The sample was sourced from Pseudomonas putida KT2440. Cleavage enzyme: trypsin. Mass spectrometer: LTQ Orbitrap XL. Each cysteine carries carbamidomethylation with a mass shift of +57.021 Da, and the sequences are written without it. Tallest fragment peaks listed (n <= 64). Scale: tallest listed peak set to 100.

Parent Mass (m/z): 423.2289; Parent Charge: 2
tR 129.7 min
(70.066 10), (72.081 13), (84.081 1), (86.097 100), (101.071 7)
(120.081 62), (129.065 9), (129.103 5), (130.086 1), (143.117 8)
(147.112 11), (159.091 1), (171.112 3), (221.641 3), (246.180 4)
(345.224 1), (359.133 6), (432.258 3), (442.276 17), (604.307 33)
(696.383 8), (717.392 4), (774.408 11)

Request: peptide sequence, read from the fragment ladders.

The precursor ion at m/z 423.2289 carries charge 2+, so its neutral mass is 844.443 Da.

From a start of water plus a proton (19.018), the y ions read from the C-terminal end:
y1 147.112: +128.094 = K
y2 246.180: +99.068 = V
y3 432.258: +186.078 = W
y5 604.307: +172.049 = a gap consistent with D + G
y6 717.392: +113.085 = L/I
y7 774.408: +57.016 = G
How far from the last y ion to MH+? 71.04 = A

Partial sequence: AGL[gap 172.049]WVK. L stands for leucine or isoleucine, which have the same mass.

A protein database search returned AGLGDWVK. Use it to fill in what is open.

Gap 172.049 -> GD (172.048)
The whole peptide comes to 844.444 Da, against 844.443 measured.

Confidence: almost certain
Peak annotations: 86.097 is imm L/I, 604.307 is y(5), 72.081 is imm V, 774.408 is y(7), 147.112 is y(1), 129.065 is b(2), 143.117 is int. GL-28, 101.071 is a(2), 359.133 is int. GDW, 129.103 is y(1)-18, 717.392 is y(6), 246.180 is y(2), 171.112 is int. GL, 432.258 is y(3), 159.091 is imm W, 130.086 is y(1)-17, 84.081 is imm K-17